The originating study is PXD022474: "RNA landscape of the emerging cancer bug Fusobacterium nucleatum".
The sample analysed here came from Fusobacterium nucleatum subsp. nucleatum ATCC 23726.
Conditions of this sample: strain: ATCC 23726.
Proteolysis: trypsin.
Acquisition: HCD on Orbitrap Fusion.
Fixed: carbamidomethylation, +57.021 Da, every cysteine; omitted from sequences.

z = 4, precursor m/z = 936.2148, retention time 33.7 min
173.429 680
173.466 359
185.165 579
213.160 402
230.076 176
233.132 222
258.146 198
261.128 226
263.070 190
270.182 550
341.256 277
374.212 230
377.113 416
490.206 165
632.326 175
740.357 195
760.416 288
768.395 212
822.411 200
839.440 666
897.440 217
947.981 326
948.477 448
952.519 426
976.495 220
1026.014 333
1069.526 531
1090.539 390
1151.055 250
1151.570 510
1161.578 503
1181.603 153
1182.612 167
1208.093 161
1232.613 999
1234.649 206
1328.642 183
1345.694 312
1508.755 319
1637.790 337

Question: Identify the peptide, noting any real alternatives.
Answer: VIGVGGGGGNAINDM[Oxidation]LYSGVTGVEYIAANTDKQDLEK, 99%

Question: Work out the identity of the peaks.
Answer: a_2+ = 185.17; b_2+ = 213.16; internal-ND = 230.08; internal-M[Oxidation]L-CO = 233.13; y_2-H2O+ = 258.15; internal-M[Oxidation]L = 261.13; internal-DM[Oxidation] = 263.07; b_3+ = 270.18; internal-NDM[Oxidation] = 377.11; y_5+ = 632.33; y_6+ = 760.42; b_10+ = 768.40; b_11-NH3+ = 822.41; b_11+ = 839.44; y_16++ = 897.44; y_17++ = 947.98; y_17++ isotope = 948.48; b_12+ = 952.52; y_8+ = 976.50; y_19++ = 1026.01; y_20++ = 1069.53; y_9+ = 1090.54; y_21++ = 1151.06; y_10+ = 1161.58; b_14+ = 1181.60; b_14+ isotope = 1182.61; y_11+ = 1232.61; b_15+ = 1328.64; y_12+ = 1345.69; y_13+ = 1508.76; y_14+ = 1637.79

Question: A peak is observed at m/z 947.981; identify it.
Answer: m/z 947.981 corresponds to y_17++, i.e. the last 17 residues (TGVEYIAANTDKQDLEK), charge 2+.